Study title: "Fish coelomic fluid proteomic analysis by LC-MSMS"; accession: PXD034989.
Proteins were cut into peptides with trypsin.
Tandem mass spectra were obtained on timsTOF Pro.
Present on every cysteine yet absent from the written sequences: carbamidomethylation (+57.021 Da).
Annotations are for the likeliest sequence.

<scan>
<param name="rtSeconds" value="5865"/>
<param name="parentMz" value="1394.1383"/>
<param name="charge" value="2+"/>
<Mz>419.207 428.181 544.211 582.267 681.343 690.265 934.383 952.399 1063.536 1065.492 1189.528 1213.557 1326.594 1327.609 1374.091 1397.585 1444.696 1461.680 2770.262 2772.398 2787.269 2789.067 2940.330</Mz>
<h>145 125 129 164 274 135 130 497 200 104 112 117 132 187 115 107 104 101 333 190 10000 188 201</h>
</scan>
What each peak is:
| m/z | ion |
|---|---|
| 419.207 | y3 |
| 582.267 | y4 |
| 681.343 | y5 |
| 1063.536 | y9 |
| 1461.680 | y12 |
| 428.181 | b4 |
| 690.265 | b6 |
| 952.399 | b8 |
| 1065.492 | b9 |
| 1326.594 | b11 |
| 934.383 | b8-H2O |
| 2787.269 | prec |
Possible sequences:
  NPDTDFYVLFNPWDPADVVYM[Oxidation]PR	fairly high
Modified residues: oxidation on M21
Elemental formula: C130H179N29O38S
Calculated monoisotopic mass: 2786.2687 Da
Bonds covered: 9 of 22
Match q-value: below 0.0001
Neutral mass: 2786.262 Da
Order not shown by the fragments: N1-T4, D5-F6, Y7-V8, F10-N11, P12-D14, P15-V18, M21-R23